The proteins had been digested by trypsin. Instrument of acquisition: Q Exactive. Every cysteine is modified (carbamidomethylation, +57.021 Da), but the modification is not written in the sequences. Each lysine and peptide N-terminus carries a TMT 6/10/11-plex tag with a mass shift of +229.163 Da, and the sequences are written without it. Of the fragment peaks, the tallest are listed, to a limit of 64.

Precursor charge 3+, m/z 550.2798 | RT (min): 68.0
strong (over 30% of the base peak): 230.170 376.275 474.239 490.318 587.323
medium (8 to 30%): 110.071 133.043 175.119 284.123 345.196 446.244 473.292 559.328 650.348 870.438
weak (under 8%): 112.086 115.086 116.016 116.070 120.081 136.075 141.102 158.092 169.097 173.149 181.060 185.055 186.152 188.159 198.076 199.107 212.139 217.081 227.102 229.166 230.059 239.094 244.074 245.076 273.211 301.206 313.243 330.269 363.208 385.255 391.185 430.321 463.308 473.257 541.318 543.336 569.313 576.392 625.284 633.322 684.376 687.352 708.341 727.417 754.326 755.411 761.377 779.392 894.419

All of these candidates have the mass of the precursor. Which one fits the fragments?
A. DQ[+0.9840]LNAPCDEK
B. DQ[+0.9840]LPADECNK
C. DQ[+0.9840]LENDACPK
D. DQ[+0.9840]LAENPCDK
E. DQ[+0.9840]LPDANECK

It is B, DQ[+0.9840]LPADECNK. Compare the matched b and y ions: 4 for A, 11 for B, 4 for C, 4 for D and 7 for E.

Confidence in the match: firm
Peak assignments:
133.043 → Imm-C(cam)
141.102 → internal-PA-CO
169.097 → internal-PA
217.081 → internal-DE-CO
230.170 → cleaved tag
245.076 → internal-DE
284.123 → internal-PAD
345.196 → b(1)+
376.275 → y(1)+
446.244 → a(2)+
473.292 → y(2)-NH3+
474.239 → b(2)+
490.318 → y(2)+
559.328 → a(3)+
569.313 → b(3)-H2O+
587.323 → b(3)+
633.322 → y(3)-NH3+
650.348 → y(3)+
684.376 → b(4)+
727.417 → a(5)+
755.411 → b(5)+
761.377 → y(4)-H2O+
779.392 → y(4)+
870.438 → b(6)+
894.419 → y(5)+